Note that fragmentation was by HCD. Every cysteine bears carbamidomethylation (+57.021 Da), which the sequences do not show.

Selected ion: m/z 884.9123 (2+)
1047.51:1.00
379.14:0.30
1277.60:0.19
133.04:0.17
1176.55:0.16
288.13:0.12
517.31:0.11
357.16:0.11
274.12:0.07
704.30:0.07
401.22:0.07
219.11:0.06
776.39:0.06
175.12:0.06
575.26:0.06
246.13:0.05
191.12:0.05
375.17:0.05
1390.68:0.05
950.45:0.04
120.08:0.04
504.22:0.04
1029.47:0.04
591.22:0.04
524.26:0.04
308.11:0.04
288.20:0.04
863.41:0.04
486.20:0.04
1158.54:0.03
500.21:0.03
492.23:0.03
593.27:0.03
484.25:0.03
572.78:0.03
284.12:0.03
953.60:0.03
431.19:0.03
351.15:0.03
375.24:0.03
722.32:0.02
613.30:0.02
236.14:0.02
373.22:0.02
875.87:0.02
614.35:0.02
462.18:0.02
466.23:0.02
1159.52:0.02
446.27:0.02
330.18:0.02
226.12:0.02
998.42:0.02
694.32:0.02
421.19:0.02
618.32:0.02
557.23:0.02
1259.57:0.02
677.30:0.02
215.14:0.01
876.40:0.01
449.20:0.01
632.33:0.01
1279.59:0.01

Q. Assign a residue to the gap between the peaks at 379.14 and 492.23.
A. Spacing 113.09 -> leucine or isoleucine (L/I), residue mass 113.08.

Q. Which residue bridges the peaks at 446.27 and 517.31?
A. The gap is 71.04, which matches alanine (A), residue mass 71.04.

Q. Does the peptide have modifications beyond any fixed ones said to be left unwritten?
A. Nope.

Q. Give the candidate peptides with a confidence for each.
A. AFCLTEPSSGSDAASIR
Certainty: high

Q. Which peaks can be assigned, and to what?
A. 120.08 [immonium F]; 133.04 [immonium C(cam)]; 175.12 [y1]; 191.12 [a2]; 215.14 [LT internal]; 219.11 [b2]; 246.13 [CL-CO internal]; 274.12 [CL internal]; 288.20 [y2]; 308.11 [FC internal]; 351.15 [a3]; 357.16 [CLT-H2O internal]; 375.17 [CLT internal]; 375.24 [y3]; 379.14 [b3]; 421.19 [FCL internal]; 446.27 [y4]; 492.23 [b4]; 517.31 [y5]; 524.26 [y11^2+]; 575.26 [b5-H2O]; 593.27 [b5]; 632.33 [y6]; 694.32 [a6]; 704.30 [b6-H2O]; 722.32 [b6]; 776.39 [y8]; 863.41 [y9]; 876.40 [precursor-NH3^2+]; 950.45 [y10]; 1047.51 [y11]; 1158.54 [y12-H2O]; 1159.52 [y12-NH3]; 1176.55 [y12]; 1277.60 [y13]; 1390.68 [y14]

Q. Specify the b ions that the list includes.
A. b2, b3, b4, b5 and b6.

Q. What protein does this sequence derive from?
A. Very long-chain specific acyl-CoA dehydrogenase, mitochondrial (ACADVL, P49748), residues 213 to 229.